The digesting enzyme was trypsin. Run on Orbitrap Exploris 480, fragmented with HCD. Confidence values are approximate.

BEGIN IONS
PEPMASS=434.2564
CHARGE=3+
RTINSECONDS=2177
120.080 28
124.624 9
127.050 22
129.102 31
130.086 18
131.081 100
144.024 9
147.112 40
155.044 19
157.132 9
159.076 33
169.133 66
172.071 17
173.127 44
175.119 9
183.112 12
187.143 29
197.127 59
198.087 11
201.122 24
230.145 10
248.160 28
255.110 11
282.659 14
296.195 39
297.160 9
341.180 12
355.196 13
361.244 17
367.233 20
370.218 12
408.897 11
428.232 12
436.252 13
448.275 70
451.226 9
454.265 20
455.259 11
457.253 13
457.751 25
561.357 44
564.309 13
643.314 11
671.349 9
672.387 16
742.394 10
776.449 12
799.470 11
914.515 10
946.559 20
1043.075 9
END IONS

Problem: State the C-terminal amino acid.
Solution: The residue is lysine (K).

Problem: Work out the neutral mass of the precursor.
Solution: 1299.747 Da, from (m/z − 1.00728) × 3.

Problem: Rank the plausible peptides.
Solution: {"SAPVVASQLSLTK": "strong"}

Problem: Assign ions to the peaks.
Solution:
129.10	y1-H2O
130.09	y1-NH3
131.08	a2
147.11	y1
159.08	b2
248.16	y2
296.20	int. PVV
355.20	b4
361.24	y3
367.23	int. APVV
436.25	b5-H2O
448.28	y4
454.27	b5
561.36	y5
672.39	y6-NH3
776.45	y7
946.56	y9

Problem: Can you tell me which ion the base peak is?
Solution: The ion a2 accounts for m/z 131.081: the first 2 residues (SA), charge 1+, minus CO.

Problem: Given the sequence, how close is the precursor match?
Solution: Calculated m/z: 434.2539; error: +5.8 ppm.

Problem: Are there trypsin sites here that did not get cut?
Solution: No missed cleavages.

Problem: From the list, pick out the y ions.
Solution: y1, y2, y3, y4, y5, y7 and y9.